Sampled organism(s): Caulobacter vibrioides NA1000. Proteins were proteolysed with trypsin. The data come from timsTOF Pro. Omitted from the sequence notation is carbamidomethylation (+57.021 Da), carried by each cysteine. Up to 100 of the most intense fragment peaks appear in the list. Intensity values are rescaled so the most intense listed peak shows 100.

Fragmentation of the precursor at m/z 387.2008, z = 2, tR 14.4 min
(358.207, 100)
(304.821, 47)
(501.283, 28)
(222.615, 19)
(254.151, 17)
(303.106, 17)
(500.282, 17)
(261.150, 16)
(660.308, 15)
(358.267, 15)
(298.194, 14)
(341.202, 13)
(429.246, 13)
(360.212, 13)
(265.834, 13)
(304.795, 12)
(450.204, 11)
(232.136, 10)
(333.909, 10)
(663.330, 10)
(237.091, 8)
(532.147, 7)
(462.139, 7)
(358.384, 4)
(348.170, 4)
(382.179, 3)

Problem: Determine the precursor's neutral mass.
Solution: The neutral mass is 772.387 Da, from (m/z − 1.00728) × 2.

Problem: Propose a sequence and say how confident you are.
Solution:
  LCAAPGGK 99%

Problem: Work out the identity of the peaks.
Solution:
358.207 y4+
429.246 y5+
500.282 y6+
660.308 y7+

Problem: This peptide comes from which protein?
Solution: 16S rRNA m5C methyltransferase RsmB (rsmB, A0A0H3C582), residues 243 to 250.